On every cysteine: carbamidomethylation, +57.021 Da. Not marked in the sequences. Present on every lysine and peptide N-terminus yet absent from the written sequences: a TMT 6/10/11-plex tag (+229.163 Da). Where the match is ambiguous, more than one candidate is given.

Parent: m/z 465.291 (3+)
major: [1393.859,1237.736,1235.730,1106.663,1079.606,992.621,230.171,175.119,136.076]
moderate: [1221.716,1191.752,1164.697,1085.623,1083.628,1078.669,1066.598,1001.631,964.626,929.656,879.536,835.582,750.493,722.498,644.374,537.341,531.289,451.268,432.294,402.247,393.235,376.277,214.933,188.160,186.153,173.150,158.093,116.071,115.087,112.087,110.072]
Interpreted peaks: 175.119 is y1; 402.247 is y3; 531.289 is y4; 644.374 is y5; 1001.631 is y6; 393.235 is b1; 750.493 is b2; 432.294 is b3^2; 992.621 is b4; 1106.663 is b5; 158.093 is y1-NH3; 722.498 is a2; 835.582 is a3; 964.626 is a4; 1078.669 is a5; 1393.859 is parent; 112.087 is immonium R-NH3; 136.076 is immonium Y; 230.171 is tag ion
Proposed peptide: YKIENIR [very likely]
Formula: C58[13C]8H110N14[15N]2O16 | Calculated monoisotopic mass: 1392.8495 Da | Bonds covered: 6 of 6 | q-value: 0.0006 | Taxon: Homo sapiens | Neutral mass: 1392.851 Da

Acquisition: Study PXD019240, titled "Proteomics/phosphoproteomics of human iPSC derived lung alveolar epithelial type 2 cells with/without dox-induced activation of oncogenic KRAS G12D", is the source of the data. Organism(s): Homo sapiens. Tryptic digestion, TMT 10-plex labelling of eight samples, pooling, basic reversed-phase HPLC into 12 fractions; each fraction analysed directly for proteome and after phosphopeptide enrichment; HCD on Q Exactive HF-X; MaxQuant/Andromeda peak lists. Conditions of this sample: strain: iPSC line with NKX2-1 GFP and SFTPC tdTomato reporters; material: iPSC-derived alveolar epithelial type 2 cells; genotype: doxycycline-inducible KRAS G12D in AAVS1; extract: whole proteome; tmt mix: doxycycline vs vehicle. enzyme=trypsin. The data come from Q Exactive HF-X. The software merged each recognised isotope cluster into one peak at charge 1.